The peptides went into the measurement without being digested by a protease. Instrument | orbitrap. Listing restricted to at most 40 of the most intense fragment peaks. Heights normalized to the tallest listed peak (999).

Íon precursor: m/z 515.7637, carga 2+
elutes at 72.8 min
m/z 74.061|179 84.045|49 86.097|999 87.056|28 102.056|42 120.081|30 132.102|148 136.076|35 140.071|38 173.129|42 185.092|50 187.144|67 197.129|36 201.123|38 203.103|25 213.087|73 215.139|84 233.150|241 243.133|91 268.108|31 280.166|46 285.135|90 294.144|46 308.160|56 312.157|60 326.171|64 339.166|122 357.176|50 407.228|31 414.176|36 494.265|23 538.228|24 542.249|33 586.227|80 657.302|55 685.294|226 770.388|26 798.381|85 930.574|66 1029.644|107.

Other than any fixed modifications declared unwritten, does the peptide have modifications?
None to report.

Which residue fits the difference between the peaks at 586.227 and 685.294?
Peak-to-peak difference 99.067; matches valine (V), residue mass 99.068.

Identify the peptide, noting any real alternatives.
FHEGDVITL 99%

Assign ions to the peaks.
[(86.097, "immonium L/I"), (233.150, "y2"), (685.294, "b6"), (74.061, "immonium T"), (132.102, "y1"), (285.135, "b2"), (798.381, "b7"), (215.139, "y2-H2O"), (586.227, "b5"), (657.302, "a6"), (84.045, "immonium E-H2O"), (102.056, "immonium E"), (414.176, "b3"), (120.081, "immonium F"), (770.388, "a7")]

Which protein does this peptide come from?
Endophilin-A2 (SH3GL1, Q99961), residues 327 to 335.

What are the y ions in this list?
y1 and y2.

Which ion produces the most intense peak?
What appears at m/z 86.097 is immonium L/I, namely the immonium ion of leucine or isoleucine.